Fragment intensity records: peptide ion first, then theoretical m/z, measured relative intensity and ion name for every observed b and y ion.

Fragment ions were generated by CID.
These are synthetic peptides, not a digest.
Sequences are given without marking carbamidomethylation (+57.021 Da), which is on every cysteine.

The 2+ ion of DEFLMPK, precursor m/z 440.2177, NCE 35
635.359 / 100 (y5); 245.077 / 47 (b2); 636.270 / 43 (b5)
375.206 / 29 (y3); 488.290 / 28 (y4); 244.166 / 26 (y2)
505.229 / 19 (b4); 392.145 / 18 (b3); 318.183 / 2 (y5^2)
382.704 / 1 (y6^2); 733.323 / 1 (b6); 147.113 / 1 (y1)
764.401 / 1 (y6)

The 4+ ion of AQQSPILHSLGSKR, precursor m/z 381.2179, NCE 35
441.589 / 100 (y12^3); 398.903 / 47 (y11^3); 200.103 / 35 (b2)
449.267 / 30 (y8^2); 554.335 / 22 (y10^2); 392.725 / 15 (y7^2)
369.893 / 15 (y10^3); 505.809 / 7 (y9^2); 299.847 / 5 (y8^3)
328.162 / 5 (b3); 484.276 / 4 (y13^3); 324.195 / 4 (y6^2)
512.246 / 4 (b5); 597.851 / 4 (y11^2); 447.267 / 3 (y4)
438.240 / 3 (b8^2); 262.152 / 2 (y7^3); 216.466 / 2 (y6^3)
625.330 / 2 (b6); 415.194 / 2 (b4); 647.383 / 2 (y6)
175.119 / 1 (y1); 337.542 / 1 (y9^3); 303.214 / 1 (y2)
560.352 / 1 (y5); 390.246 / 1 (y3); 280.679 / 1 (y5^2)
224.137 / 1 (y4^2); 187.455 / 1 (y5^3); 566.809 / 1 (b11^2)
538.298 / 1 (b10^2); 610.325 / 1 (b12^2); 784.442 / 1 (y7)
738.414 / 1 (b7); 897.526 / 1 (y8); 152.111 / 1 (y2^2)
661.881 / 1 (y12^2); 875.473 / 1 (b8); 962.505 / 1 (b9)

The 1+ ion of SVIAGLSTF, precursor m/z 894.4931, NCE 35
541.334 / 100 (b6); 595.309 / 64 (y6); 628.366 / 56 (b7)
708.393 / 52 (y7); 729.414 / 51 (b8); 524.271 / 33 (y5)
428.250 / 11 (b5); 467.250 / 4 (y4); 371.229 / 4 (b4)
354.166 / 2 (y3); 267.134 / 2 (y2); 300.192 / 2 (b3)

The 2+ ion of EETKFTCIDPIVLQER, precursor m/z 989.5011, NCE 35
854.509 / 100 (y7); 1124.493 / 34 (b9); 1343.699 / 27 (y11)
860.459 / 26 (y14^2); 969.536 / 21 (y8); 1490.767 / 17 (y12)
1242.651 / 16 (y10); 1082.620 / 10 (y9); 545.304 / 10 (y4)
809.935 / 9 (y13^2); 644.373 / 7 (y5); 635.304 / 4 (b5)
924.980 / 4 (y15^2); 1433.698 / 4 (b12); 1009.466 / 4 (b8)
736.351 / 3 (b6); 1334.630 / 2 (b11); 432.220 / 2 (y3)
896.382 / 2 (b7); 1546.782 / 2 (b13); 488.235 / 1 (b4)
1803.883 / 1 (b15); 1674.841 / 1 (b14); 757.457 / 1 (y6)
304.162 / 1 (y2); 360.140 / 1 (b3); 745.887 / 1 (y12^2)
717.353 / 1 (b12^2); 1618.862 / 1 (y13); 1719.910 / 1 (y14)
1221.546 / 1 (b10); 672.353 / 1 (y11^2); 902.445 / 1 (b15^2)
505.237 / 1 (b8^2); 485.272 / 1 (y8^2); 611.276 / 1 (b10^2)

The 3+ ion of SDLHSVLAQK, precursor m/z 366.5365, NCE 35
448.272 / 100 (y8^2); 459.293 / 39 (y4); 203.066 / 32 (b2)
346.208 / 29 (y3); 505.785 / 27 (y9^2); 227.108 / 16 (b4^2)
320.158 / 16 (b6^2); 230.150 / 12 (y4^2); 391.730 / 10 (y7^2)
323.200 / 9 (y6^2); 639.310 / 8 (b6); 645.393 / 6 (y6)
376.701 / 5 (b7^2); 275.171 / 4 (y2); 453.209 / 4 (b4)
147.113 / 4 (y1); 412.219 / 2 (b8^2); 173.608 / 2 (y3^2)
316.150 / 2 (b3); 558.361 / 1 (y5); 476.248 / 1 (b9^2)
752.394 / 1 (b7); 540.241 / 1 (b5); 823.431 / 1 (b8)
138.089 / 1 (y2^2)

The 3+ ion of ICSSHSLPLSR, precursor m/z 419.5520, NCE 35
472.288 / 100 (y4); 572.282 / 97 (y10^2); 492.267 / 77 (y9^2)
393.184 / 42 (b7^2); 236.648 / 35 (y4^2); 274.122 / 24 (b2)
336.642 / 22 (b6^2); 336.706 / 22 (y6^2); 672.277 / 18 (b6)
672.404 / 18 (y6); 375.235 / 12 (y3); 585.245 / 12 (b5)
585.372 / 12 (y5); 293.126 / 11 (b5^2); 293.190 / 11 (y5^2)
405.235 / 9 (y7^2); 785.361 / 8 (b7); 262.151 / 7 (y2)
175.119 / 5 (y1); 441.711 / 2 (b8^2); 498.253 / 2 (b9^2)
361.154 / 2 (b3); 448.186 / 1 (b4); 809.463 / 1 (y7)
882.414 / 1 (b8); 188.121 / 1 (y3^2)

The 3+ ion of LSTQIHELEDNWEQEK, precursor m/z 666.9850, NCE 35
943.432 / 100 (y15^2); 948.406 / 72 (y7); 533.257 / 60 (y4)
719.336 / 47 (y5); 785.363 / 37 (y12^2); 728.821 / 36 (y11^2)
733.849 / 35 (b12^2); 833.379 / 29 (y6); 583.788 / 26 (b10^2)
849.392 / 24 (y13^2); 926.921 / 22 (b15^2); 474.707 / 19 (y7^2)
1077.448 / 19 (y8); 595.770 / 16 (y9^2); 526.275 / 16 (b9^2)
640.810 / 15 (b11^2); 862.400 / 15 (b14^2); 417.193 / 14 (y6^2)
404.214 / 14 (y3); 809.415 / 10 (b7); 1051.542 / 9 (b9)
922.499 / 9 (b8); 543.314 / 7 (b5); 539.228 / 6 (y8^2)
360.172 / 6 (y5^2); 1280.612 / 6 (b11); 201.123 / 6 (b2)
276.155 / 5 (y2); 680.373 / 5 (b6); 405.211 / 5 (b7^2)
430.230 / 5 (b4); 461.753 / 5 (b8^2); 1166.569 / 5 (b10)
1190.532 / 4 (y9); 1319.575 / 1 (y10); 267.132 / 1 (y4^2)
1456.634 / 1 (y11); 302.171 / 1 (b3); 1466.691 / 1 (b12)
1595.734 / 1 (b13); 1569.718 / 1 (y12)

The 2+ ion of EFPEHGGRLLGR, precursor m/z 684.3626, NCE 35
619.841 / 100 (y11^2); 433.259 / 45 (y8^2); 546.307 / 26 (y10^2)
458.309 / 7 (y4); 1193.606 / 7 (b11); 597.307 / 6 (b11^2)
640.273 / 6 (b5); 728.453 / 5 (y7); 865.511 / 4 (y8)
1238.675 / 4 (y11); 503.214 / 3 (b4); 910.417 / 2 (b8)
345.224 / 2 (y3); 671.431 / 2 (y6); 512.254 / 2 (b9^2)
614.410 / 2 (y5); 1136.585 / 2 (b10); 994.554 / 1 (y9)
374.171 / 1 (b3); 1091.607 / 1 (y10); 697.294 / 1 (b6)
336.219 / 1 (y6^2); 232.140 / 1 (y2); 1023.501 / 1 (b9)
277.118 / 1 (b2); 455.712 / 1 (b8^2); 754.315 / 1 (b7)
349.151 / 1 (b6^2)

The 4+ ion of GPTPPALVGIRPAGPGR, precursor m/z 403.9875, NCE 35
440.759 / 100 (y9^2); 327.198 / 30 (y10^3); 490.293 / 23 (y10^2)
412.248 / 8 (y8^2); 386.215 / 8 (y4); 634.356 / 4 (b7)
364.893 / 4 (y11^3); 275.168 / 2 (y8^3); 521.272 / 2 (b6)
355.706 / 2 (y7^2); 546.835 / 1 (y11^2); 453.274 / 1 (y14^3)
256.129 / 1 (b3); 155.081 / 1 (b2); 486.956 / 1 (y15^3)
388.572 / 1 (y12^3); 353.182 / 1 (b4); 175.119 / 1 (y1)
420.923 / 1 (y13^3); 329.193 / 1 (y3); 165.100 / 1 (y3^2)
277.656 / 1 (y6^2); 733.424 / 1 (b8); 554.305 / 1 (y6)
582.354 / 1 (y12^2); 232.140 / 1 (y2); 450.235 / 1 (b5)
229.130 / 1 (y5^2); 679.407 / 1 (y14^2); 790.446 / 1 (b9)
691.401 / 1 (b15^2); 530.319 / 1 (b11^2); 614.364 / 1 (b13^2)
710.406 / 1 (y7); 719.912 / 1 (b16^2); 578.846 / 1 (b12^2)
729.931 / 1 (y15^2); 903.530 / 1 (b10)

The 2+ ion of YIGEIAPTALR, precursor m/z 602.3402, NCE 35
927.526 / 100 (y9); 628.378 / 81 (y6); 557.341 / 60 (y5)
741.462 / 50 (y7); 576.303 / 37 (b5); 647.340 / 31 (b6)
463.219 / 27 (b4); 277.155 / 25 (b2); 464.267 / 8 (y9^2)
870.504 / 5 (y8); 334.176 / 4 (b3); 1029.562 / 4 (b10)
520.809 / 3 (y10^2); 916.477 / 2 (b9); 288.203 / 2 (y2)
371.235 / 2 (y7^2); 460.288 / 2 (y4); 845.440 / 1 (b8)
359.240 / 1 (y3); 175.119 / 1 (y1); 744.393 / 1 (b7)
1040.610 / 1 (y10); 314.692 / 1 (y6^2); 279.174 / 1 (y5^2)

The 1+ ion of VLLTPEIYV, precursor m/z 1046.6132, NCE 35
620.329 / 100 (y5); 766.471 / 66 (b7); 929.534 / 52 (b8)
653.387 / 28 (b6); 721.377 / 28 (y6); 834.461 / 9 (y7)
427.292 / 4 (b4); 947.545 / 4 (y8); 394.234 / 3 (y3)
524.344 / 2 (b5); 523.276 / 1 (y4); 326.244 / 1 (b3)

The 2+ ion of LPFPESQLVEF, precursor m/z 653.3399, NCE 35
1011.551 / 100 (b9); 1140.594 / 51 (b10); 635.340 / 26 (y5)
295.129 / 24 (y2); 912.483 / 19 (b8); 584.308 / 6 (b5)
799.398 / 6 (b7); 722.372 / 5 (y6); 358.213 / 5 (b3)
948.467 / 4 (y8); 394.197 / 3 (y3); 671.340 / 1 (b6)
455.265 / 1 (b4); 851.415 / 1 (y7); 211.144 / 1 (b2)
1192.589 / 1 (y10)